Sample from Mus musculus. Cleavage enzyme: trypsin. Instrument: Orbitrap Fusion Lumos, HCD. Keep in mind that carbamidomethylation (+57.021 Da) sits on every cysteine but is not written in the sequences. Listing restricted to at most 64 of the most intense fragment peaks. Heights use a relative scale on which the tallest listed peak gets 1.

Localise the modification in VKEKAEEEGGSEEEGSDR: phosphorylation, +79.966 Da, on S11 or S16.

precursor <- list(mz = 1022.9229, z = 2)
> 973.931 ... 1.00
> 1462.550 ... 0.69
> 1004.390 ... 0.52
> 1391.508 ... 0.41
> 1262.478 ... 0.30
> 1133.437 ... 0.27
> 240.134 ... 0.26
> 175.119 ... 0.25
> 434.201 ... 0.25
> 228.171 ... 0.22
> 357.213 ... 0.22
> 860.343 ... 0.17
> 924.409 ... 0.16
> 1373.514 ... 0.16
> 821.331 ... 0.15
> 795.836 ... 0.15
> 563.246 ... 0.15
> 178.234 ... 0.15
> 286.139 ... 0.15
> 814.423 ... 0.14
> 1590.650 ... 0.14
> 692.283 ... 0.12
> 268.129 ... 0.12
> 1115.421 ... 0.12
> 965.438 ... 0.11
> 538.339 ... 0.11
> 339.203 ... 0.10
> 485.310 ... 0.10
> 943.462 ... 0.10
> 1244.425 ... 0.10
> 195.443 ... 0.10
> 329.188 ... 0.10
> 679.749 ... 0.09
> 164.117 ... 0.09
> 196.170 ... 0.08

A fit to y4 at 434.201, y5 at 563.246 and y7 at 821.331 is obtained with S11 and not with S16. The peptide is VKEKAEEEGGS[Phospho]EEEGSDR; the site is S11.

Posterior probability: 99%
Assignments: {"175.119": "y1", "228.171": "b2", "339.203": "b3-H2O", "357.213": "b3", "434.201": "y4", "485.310": "b4", "538.339": "b5-H2O", "563.246": "y5", "692.283": "y6", "795.836": "y15-H3PO4 2+", "814.423": "b7", "821.331": "y7", "860.343": "y16-H3PO4 2+", "924.409": "y17-H3PO4 2+", "943.462": "b8", "973.931": "p-H3PO4 2+", "1004.390": "y10-H3PO4", "1133.437": "y11-H3PO4", "1262.478": "y12-H3PO4", "1391.508": "y13-H3PO4", "1462.550": "y14-H3PO4", "1590.650": "y15-H3PO4"}